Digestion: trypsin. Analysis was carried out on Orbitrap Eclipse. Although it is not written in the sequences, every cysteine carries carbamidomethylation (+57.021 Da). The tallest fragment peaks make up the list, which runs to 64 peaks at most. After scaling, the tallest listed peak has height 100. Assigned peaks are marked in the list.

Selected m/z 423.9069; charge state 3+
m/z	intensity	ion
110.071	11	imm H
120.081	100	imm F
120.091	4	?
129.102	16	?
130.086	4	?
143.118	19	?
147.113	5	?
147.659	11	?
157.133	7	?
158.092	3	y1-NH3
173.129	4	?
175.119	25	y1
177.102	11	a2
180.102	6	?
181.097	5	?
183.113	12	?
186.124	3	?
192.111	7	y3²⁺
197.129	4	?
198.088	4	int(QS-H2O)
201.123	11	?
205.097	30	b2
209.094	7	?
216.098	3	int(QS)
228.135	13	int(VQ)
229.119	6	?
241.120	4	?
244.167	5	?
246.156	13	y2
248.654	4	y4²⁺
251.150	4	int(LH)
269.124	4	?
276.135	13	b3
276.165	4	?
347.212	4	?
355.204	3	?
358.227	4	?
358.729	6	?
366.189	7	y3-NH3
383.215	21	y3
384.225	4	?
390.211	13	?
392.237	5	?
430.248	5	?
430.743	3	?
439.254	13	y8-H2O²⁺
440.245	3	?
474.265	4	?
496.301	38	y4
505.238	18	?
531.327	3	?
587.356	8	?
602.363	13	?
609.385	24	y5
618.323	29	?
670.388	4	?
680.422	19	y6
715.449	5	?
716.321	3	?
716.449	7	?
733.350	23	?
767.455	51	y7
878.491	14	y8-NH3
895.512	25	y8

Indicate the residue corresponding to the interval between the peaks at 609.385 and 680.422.
Observed difference: 71.037. Matching residue: alanine (A). Residue mass: 71.037.

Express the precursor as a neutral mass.
1268.699 Da, obtained as 3 × (m/z − 1.00728).

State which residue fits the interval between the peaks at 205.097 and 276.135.
It works out to 71.038, which fits alanine (A) (residue mass 71.037).

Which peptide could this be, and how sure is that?
FGAVQSAILHAR (firm, 99%)